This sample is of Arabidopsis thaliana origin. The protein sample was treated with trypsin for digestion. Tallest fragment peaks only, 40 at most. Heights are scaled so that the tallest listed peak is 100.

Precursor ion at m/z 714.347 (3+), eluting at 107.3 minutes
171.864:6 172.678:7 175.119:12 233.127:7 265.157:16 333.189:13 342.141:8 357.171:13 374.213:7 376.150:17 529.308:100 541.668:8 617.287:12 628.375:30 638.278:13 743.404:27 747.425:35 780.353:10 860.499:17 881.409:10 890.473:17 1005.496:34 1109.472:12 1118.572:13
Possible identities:
1) AAPYDVYDQLDFDVPVGTR | near certain
Molecular formula: C97H141N23O32
Matched intensity: 70%
Backbone bonds with an ion: 10 of 18
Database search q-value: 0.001
Precursor neutral mass: 2140.019 Da
Ion assignments: y1 (175.119); y5^2+ (265.157); y3 (333.189); internal-PYD (376.150); y5 (529.308); b6 (617.287); y6 (628.375); internal-PYDVY (638.278); y7 (743.404); b7 (780.353); y8 (890.473); y9 (1005.496); y10 (1118.572)